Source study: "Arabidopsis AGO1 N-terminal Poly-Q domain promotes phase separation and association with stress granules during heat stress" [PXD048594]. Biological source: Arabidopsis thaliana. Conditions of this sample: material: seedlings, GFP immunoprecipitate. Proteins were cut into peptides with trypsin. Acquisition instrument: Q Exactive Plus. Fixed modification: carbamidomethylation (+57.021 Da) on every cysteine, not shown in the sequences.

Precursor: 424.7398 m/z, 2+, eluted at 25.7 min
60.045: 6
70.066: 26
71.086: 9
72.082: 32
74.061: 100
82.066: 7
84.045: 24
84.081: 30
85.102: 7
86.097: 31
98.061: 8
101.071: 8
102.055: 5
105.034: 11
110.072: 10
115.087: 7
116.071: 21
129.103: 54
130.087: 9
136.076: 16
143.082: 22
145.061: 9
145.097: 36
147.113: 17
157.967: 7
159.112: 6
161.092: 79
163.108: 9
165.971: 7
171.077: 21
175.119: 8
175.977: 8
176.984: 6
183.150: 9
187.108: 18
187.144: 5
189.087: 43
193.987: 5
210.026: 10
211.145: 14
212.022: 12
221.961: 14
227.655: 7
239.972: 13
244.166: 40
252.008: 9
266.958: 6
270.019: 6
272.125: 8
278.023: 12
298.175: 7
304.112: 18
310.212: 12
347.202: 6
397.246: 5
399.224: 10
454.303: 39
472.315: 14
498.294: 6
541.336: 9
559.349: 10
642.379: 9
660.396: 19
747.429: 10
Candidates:
1. TSTSP[Oxidation]IVK	70%
Neutral mass: 847.465 Da
Explained peaks: a1 (74.061), a2 (161.092), y1-H2O (129.103), b2 (189.087), y4-H2O (454.303), Imm-V (72.082), Imm-L/I (86.097), Imm-K-NH3 (84.081), Imm-P (70.066), b2-H2O (171.077), y6 (660.396), y1 (147.113), y4 (472.315), y7 (747.429), y5 (559.349), y1-NH3 (130.087), y6-H2O (642.379), y5-H2O (541.336), b3-H2O (272.125), Imm-S (60.045)